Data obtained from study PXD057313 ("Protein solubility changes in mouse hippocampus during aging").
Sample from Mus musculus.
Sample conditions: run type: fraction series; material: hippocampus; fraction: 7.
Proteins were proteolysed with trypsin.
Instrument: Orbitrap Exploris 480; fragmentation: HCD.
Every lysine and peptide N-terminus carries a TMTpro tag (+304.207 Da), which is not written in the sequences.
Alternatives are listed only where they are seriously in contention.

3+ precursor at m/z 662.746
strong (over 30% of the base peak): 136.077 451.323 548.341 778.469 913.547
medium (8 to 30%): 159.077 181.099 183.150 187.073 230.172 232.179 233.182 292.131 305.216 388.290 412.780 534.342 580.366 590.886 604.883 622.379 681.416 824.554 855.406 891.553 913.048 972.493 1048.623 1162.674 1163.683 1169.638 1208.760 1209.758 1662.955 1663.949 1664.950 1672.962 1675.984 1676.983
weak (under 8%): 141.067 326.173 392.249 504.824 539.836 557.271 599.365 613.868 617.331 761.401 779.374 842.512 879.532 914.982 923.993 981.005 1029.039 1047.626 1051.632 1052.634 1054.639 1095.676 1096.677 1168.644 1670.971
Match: SKPSSLPTEK - 0.99
Species: Mus musculus; Precursor neutral mass: 1985.216 Da; Residues the ladder does not order: P3-S4
Marked peaks:
mz,ion
305.216,intact tag
392.249,b1
412.780,b2 2+
451.323,y1
504.824,b4 2+
548.341,b5 2+
580.366,y2
604.883,b6 2+
681.416,y3
778.469,y4
824.554,b2
891.553,y5
1095.676,b5
1096.677,b5 isotope
1162.674,y8
1163.683,y8 isotope
1208.760,b6
1209.758,b6 isotope